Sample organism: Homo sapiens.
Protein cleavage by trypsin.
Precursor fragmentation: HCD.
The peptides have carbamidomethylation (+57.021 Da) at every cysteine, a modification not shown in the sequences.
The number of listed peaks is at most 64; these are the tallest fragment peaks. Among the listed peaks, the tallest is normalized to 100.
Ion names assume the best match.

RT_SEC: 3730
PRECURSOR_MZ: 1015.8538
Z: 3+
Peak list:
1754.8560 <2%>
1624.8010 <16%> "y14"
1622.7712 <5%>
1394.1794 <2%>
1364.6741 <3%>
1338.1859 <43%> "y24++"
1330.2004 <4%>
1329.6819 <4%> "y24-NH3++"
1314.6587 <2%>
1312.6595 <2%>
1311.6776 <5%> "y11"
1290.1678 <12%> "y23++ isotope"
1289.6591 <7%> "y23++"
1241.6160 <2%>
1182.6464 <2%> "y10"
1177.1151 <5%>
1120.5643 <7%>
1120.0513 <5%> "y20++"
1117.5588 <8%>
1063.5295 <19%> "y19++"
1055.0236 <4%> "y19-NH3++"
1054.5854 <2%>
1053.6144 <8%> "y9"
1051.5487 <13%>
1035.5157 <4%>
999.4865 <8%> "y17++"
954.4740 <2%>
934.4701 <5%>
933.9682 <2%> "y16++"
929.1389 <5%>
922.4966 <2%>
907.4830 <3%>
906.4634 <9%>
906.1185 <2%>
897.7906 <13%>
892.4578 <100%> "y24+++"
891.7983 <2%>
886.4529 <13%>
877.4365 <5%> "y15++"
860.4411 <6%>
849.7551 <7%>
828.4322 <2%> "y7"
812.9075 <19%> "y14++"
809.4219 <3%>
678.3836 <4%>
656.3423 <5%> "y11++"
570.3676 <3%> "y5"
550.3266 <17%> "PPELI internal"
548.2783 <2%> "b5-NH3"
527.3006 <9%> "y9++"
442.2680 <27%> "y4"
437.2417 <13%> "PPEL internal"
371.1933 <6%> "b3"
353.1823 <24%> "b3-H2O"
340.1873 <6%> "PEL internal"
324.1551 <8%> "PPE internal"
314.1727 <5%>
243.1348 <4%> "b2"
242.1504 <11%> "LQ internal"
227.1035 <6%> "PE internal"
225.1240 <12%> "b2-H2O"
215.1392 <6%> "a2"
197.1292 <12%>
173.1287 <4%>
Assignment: [Acetyl]-SLQPPELIGAMLEPTDEEPKEEKPPTK
Certainty: very strong
PTMs: acetylation on the N-terminus
Chemical formula: C134H217N31O47S
Calculated monoisotopic mass: 3044.5264 Da
Measured neutral mass: 3044.540 Da